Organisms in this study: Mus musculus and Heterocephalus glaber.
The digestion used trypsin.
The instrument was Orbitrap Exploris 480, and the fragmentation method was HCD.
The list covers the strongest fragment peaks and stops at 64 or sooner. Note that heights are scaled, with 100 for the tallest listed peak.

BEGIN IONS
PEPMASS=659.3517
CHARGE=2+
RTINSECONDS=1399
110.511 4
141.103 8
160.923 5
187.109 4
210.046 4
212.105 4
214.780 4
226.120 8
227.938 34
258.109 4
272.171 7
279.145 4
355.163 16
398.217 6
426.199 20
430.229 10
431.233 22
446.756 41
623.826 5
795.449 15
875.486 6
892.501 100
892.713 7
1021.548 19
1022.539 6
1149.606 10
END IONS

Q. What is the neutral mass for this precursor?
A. 1316.689 Da, from (m/z − 1.00728) × 2.

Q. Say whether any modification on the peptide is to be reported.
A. No, there is none to report.

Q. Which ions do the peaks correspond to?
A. 272.171 y2 +PR, 795.449 y7, 892.501 y8 +P, 446.756 y8^2+, 1021.548 y9 +E, 1149.606 y10 +Q, 623.826 y11^2+ +P, 426.199 b4, 875.486 y8-17, 279.145 b3-18, 141.103 a2, 226.120 internal PQ, 258.109 internal QE, 355.163 internal PQE

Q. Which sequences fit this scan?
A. APQEPPQQGLPR - 99%